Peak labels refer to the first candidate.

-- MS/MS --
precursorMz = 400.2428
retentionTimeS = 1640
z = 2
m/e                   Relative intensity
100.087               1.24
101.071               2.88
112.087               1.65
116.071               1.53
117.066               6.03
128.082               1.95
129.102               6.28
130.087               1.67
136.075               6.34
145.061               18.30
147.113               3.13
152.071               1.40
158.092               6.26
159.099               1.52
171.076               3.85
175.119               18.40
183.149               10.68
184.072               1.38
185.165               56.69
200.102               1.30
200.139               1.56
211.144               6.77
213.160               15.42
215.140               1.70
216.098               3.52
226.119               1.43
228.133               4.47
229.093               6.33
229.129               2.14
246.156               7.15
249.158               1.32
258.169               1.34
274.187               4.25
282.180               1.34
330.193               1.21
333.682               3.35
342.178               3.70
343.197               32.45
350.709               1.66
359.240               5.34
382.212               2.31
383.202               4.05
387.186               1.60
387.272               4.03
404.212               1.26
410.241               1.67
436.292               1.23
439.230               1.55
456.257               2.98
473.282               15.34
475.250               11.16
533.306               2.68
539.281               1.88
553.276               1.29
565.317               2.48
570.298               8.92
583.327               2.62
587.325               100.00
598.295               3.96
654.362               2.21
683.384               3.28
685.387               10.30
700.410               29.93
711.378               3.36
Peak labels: 175.119: y1 +R, 246.156: y2 +A, 359.240: y3 +I, 473.282: y4 +N, 587.325: y5 +N, 700.410: y6 +L, 350.709: y6²⁺, 213.160: b2 +VL, 158.092: y1-NH3, 229.129: y2-NH3, 456.257: y4-NH3, 570.298: y5-NH3, 683.384: y6-NH3, 185.165: a2, 200.139: int(LN-CO), 228.133: int(LN), 229.093: int(NN), 342.178: int(LNN), 112.087: imm. R-NH3
Sequence: VLNNIAR, probability 99%
PTMs: none | Intensity explained: 61% | Backbone bonds with an ion: 6 of 6 | Observed mass: 798.471 Da

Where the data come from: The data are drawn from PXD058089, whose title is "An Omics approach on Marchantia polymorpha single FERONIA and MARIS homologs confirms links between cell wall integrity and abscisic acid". Sample source (organism): Marchantia polymorpha. Conditions of this sample: run type: fraction series; material: thallus with rhizoids; pooled conditions: Tak-1, Tak-2, Mpfer-1, Mpmri-1; extract: strong cation exchange fractionation; fraction: SCX fraction 7. The proteins had been digested by trypsin. Acquisition: HCD on Q Exactive Plus.